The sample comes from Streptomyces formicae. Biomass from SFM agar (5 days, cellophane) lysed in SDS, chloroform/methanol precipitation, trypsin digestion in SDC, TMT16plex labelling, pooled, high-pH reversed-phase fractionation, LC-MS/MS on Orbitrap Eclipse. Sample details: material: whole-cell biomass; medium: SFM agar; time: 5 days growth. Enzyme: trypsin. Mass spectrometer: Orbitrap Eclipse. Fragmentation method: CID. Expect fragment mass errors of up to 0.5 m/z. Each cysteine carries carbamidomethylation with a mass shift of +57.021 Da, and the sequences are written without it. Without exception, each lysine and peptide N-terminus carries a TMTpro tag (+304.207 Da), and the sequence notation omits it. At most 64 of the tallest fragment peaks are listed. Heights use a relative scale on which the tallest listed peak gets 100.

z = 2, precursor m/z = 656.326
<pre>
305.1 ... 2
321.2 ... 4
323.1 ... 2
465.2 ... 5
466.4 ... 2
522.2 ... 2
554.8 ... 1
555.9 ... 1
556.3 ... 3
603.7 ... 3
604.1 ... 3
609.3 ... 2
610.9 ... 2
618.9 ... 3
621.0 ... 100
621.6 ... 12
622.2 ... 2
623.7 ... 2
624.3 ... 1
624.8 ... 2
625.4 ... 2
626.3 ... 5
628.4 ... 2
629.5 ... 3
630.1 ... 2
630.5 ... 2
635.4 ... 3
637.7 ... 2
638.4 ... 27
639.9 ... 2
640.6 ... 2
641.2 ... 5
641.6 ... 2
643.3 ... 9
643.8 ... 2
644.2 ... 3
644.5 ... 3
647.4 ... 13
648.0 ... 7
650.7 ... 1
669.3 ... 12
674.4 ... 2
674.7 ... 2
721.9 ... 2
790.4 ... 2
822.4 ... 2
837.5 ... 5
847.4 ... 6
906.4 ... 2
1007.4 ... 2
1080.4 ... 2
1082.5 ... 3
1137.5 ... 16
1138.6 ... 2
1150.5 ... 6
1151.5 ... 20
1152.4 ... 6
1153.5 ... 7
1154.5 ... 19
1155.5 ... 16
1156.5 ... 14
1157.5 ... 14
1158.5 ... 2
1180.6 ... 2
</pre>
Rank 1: CGFPAGQDR
P(correct): 0.99
Molecular formula: C49[13C]7H87N15[15N]2O17S
Monoisotopic mass: 1310.6362 Da
Bonds covered: 5 of 8
Protein: RNA polymerase-binding protein RbpA (rbpA, A0ABY3WSX2)
Location: 60-68
Order not fixed by the main ion series: P4-A5, G6-D8
Peak assignments: 465.2 = b1 | 522.2 = b2 | 626.3 = y6-NH3 | 643.3 = y6 | 647.4 = prec-H2O^2+ | 669.3 = b3 | 837.5 = b5 | 847.4 = y8 | 1137.5 = b8 | 1138.6 = b8 13C